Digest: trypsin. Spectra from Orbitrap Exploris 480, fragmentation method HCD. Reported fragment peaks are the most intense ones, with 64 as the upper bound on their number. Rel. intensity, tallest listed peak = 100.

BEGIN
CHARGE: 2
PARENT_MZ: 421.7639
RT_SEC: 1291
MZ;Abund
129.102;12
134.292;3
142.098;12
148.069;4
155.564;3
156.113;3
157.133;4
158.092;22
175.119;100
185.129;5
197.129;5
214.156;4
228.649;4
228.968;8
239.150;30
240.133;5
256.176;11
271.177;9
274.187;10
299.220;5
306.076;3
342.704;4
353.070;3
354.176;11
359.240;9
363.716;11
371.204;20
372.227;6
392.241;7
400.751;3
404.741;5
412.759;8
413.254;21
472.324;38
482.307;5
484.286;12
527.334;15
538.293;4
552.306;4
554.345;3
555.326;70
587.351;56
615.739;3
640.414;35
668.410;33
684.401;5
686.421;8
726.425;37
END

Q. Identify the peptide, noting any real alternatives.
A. {"VRDLAIR": "99%"}

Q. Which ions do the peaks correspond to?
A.
- 157.133: int LA-CO
- 158.092: y_1-NH3
- 175.119: y_1
- 185.129: int LA
- 239.150: b_2-NH3
- 256.176: b_2
- 271.177: y_2-NH3
- 354.176: b_3-NH3
- 359.240: y_3
- 363.716: y_6-NH3 2+
- 371.204: b_3
- 372.227: y_6 2+
- 412.759: prec-H2O 2+
- 413.254: prec-NH3 2+
- 472.324: y_4
- 484.286: b_4
- 527.334: a_5
- 538.293: b_5-NH3
- 555.326: b_5
- 587.351: y_5
- 640.414: a_6
- 668.410: b_6
- 726.425: y_6-NH3

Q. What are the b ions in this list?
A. b2, b3, b4, b5 and b6.